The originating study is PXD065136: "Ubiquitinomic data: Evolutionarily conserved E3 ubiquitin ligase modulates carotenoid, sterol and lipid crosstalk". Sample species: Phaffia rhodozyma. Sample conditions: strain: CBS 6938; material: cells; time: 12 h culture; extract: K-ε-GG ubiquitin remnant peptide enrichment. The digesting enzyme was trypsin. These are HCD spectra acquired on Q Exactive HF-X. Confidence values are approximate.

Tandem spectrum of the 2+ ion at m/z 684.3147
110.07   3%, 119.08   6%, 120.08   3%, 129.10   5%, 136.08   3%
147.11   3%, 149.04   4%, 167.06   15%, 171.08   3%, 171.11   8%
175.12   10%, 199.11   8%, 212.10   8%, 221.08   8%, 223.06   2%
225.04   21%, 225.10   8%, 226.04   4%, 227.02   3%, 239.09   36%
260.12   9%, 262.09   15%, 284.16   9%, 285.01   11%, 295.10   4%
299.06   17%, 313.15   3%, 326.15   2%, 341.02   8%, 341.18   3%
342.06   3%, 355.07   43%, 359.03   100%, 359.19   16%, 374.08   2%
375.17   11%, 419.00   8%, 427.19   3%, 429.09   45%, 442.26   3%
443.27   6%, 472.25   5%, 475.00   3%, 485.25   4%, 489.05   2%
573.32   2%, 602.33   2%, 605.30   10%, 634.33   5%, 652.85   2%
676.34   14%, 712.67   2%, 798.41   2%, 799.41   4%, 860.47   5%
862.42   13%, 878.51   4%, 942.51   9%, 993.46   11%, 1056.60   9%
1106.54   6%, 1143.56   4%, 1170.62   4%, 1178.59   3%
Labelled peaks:
- 175.12: y1
- 605.30: y6
- 676.34: y7
- 862.42: y8
- 993.46: y9
- 1106.54: y10
- 262.09: b2
- 375.17: b3
Top hit: TC(+57.02)LMWAGANSTR
P(correct): 0.90
Calculated mass: 1366.6122 Da
Explained intensity: 15%
Backbone bonds with an ion: 6 of 11
Observed mass: 1366.615 Da
Order not fixed by the main ion series: T1-C2, G7-T11
Further peaks fit a co-eluting peptide: TPNPVSTVTLPDK/2 at m/z 684.87, with y1 147.11, b2 199.11, b3 313.15, y3 359.19, y5 573.32, y8 860.47, y10 1056.60